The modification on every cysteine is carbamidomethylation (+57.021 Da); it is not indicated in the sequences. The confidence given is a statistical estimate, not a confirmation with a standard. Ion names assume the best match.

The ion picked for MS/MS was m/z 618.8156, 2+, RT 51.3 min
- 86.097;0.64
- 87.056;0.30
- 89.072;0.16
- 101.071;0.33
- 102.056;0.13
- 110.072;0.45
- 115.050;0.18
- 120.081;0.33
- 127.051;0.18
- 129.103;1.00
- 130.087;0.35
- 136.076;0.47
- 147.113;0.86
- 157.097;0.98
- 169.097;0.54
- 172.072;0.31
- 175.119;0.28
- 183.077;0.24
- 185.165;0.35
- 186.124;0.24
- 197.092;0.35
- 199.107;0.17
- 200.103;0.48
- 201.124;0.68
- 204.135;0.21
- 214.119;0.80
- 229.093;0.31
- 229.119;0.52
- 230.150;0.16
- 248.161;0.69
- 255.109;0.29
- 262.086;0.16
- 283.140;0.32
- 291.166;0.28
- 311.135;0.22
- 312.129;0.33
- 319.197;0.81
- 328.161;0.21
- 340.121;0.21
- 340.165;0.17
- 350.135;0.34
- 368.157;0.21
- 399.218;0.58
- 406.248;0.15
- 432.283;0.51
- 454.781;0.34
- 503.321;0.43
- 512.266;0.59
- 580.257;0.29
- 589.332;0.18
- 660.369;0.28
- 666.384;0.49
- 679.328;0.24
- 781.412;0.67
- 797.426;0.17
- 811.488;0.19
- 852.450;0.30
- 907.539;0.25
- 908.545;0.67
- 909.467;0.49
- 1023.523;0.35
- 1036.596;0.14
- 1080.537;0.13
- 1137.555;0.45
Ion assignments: L/I immonium 86.097, N immonium 87.056, int. GG 115.050, a2 129.103, y1-17 130.087, Y immonium 136.076, y1 147.113, b2 157.097, int. GN 172.072, a3 186.124, b3 214.119, int. GGN 229.093, y2-18 230.150, y2 248.161, b4-17 311.135, y3 319.197, b4 328.161, int. ADY 350.135, b5-17 368.157, y4 432.283, y5 503.321, y10^2 512.266, y6 666.384, y7 781.412, y8 852.450, y9 909.467, y10 1023.523, y11 1080.537, y12 1137.555
Assignment: VGGNGADYALATK (prob. 99%)
Mass error: +1.6 ppm
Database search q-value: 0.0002
From protein: Probable voltage-dependent anion-selective channel (vdac-1, Q21752)
Stretches of unproven order: none

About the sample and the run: The study's record names Caenorhabditis elegans and Homo sapiens. Proteins were cut into peptides with trypsin. Fragmentation was carried out by HCD, with Q Exactive HF as the instrument.